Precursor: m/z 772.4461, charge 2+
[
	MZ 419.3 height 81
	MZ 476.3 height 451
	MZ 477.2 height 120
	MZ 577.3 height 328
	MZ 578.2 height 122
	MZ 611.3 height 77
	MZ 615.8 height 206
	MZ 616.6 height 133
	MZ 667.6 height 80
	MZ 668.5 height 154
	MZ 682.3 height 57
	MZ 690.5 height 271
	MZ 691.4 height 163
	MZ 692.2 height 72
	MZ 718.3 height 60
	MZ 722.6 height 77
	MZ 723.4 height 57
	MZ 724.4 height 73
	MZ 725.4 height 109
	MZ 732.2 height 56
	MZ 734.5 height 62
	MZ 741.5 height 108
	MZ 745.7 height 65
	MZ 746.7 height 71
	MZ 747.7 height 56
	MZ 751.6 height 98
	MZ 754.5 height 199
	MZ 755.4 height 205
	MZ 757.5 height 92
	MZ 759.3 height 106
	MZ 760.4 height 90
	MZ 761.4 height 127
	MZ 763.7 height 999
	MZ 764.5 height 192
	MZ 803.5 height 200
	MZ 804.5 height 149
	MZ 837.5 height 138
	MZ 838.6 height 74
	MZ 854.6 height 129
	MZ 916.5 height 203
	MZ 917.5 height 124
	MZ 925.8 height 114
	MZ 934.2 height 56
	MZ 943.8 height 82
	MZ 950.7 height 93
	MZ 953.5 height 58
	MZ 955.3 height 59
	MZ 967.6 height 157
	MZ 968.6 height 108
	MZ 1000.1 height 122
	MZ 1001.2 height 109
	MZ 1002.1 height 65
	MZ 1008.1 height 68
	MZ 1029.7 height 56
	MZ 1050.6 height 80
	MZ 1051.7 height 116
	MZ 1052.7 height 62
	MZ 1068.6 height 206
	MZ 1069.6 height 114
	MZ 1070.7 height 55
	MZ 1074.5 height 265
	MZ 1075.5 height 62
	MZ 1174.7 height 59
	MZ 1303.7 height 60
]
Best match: QLESGLLLITGPFR
Confidence: firm
Not ruled out: nothing close
Modified residues: none
Monoisotopic mass: 1542.8770 Da
Precursor error: +0.4 ppm
Bonds covered: 7 of 13
Protein: 60S ribosomal protein L6 (KP509_29G021300, A0A8T2R777)
Protein's organism: Ceratopteris richardii
Neutral mass: 1542.878 Da
Order taken from the database: Q1-G5, P12-R14
Peaks accounted for:
- y3, 419.3
- y4, 476.3
- y4 isotope, 477.2
- y5, 577.3
- y5 isotope, 578.2
- b6-NH3, 611.3
- y6, 690.5
- b7-NH3, 724.4
- b7, 741.5
- precursor-H2O++, 763.7
- y7, 803.5
- b8-NH3, 837.5
- b8-NH3 isotope, 838.6
- b8, 854.6
- y8, 916.5
- y8 isotope, 917.5
- b9, 967.6
- b9 isotope, 968.6
- y9, 1029.7
- b10-H2O, 1050.6
- b10-NH3, 1051.7
- b10-NH3 isotope, 1052.7
- b10, 1068.6
- b10 isotope, 1069.6

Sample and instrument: This one is from Ceratopteris richardii. Sample conditions: run type: fraction series; material: frond extract; extract: native extract, size exclusion chromatography. Digested with trypsin. The instrument was Orbitrap Fusion. MS2 resolution: low (0.5 m/z tolerance).